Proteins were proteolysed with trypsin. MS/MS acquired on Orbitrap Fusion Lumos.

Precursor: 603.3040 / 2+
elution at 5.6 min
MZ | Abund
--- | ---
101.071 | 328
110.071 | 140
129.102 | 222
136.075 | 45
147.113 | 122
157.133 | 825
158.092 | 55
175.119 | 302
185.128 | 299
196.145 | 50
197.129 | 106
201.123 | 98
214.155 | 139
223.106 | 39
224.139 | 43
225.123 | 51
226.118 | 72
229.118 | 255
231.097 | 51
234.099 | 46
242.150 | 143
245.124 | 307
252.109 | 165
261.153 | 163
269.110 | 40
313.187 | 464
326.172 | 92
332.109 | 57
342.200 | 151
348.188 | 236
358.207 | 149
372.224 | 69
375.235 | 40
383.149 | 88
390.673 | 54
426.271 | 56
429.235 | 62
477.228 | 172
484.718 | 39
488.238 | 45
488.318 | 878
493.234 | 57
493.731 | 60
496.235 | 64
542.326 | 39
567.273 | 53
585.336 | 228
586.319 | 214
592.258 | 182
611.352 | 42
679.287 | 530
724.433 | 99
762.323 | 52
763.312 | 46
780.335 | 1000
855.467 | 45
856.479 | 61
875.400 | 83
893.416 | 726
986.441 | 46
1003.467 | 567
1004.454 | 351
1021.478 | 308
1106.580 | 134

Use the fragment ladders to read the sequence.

Precursor m/z 603.3040 at 2+ works out to 1204.593 Da neutral mass.

y ladder, starting at 19.018 for water plus a proton, read from the C-terminus:
y1 147.113: +128.095 = K
y2 261.153: +114.040 = N
y3 348.188: +87.035 = S
y4 477.228: +129.040 = E
y5 592.258: +115.030 = D
y6 679.287: +87.029 = S
y7 780.335: +101.048 = T
y8 893.416: +113.081 = L/I
y9 1021.478: +128.062 = Q
From the last y ion to the whole peptide (MH+): 184.12 = a gap that could be A + L/I

b series read N-terminus first; origin at a proton (1.007):
b2 185.128: +184.121 = a gap that could be A + L/I
b3 313.187: +128.059 = Q
b4 426.271: +113.084 = L/I

From these steps alone: [184.121]QLTSDESNK. Leu and Ile weigh the same, so both are written L.

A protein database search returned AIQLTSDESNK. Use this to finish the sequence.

Gap 184.121 -> AI (184.121)
Total: 1204.594 Da calculated, 1204.593 Da from the precursor.

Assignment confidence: secure
Ion assignments: 147.113 = y1, 261.153 = y2, 348.188 = y3, 477.228 = y4, 592.258 = y5, 679.287 = y6, 780.335 = y7, 390.673 = y7^2, 893.416 = y8, 1021.478 = y9, 185.128 = b2, 313.187 = b3, 426.271 = b4, 129.102 = y1-H2O, 762.323 = y7-H2O, 763.312 = y7-NH3, 875.400 = y8-H2O, 1003.467 = y9-H2O, 1004.454 = y9-NH3, 157.133 = a2, 214.155 = int(IQ-CO), 242.150 = int(IQ), 332.109 = int(SDE), 101.071 = imm(Q)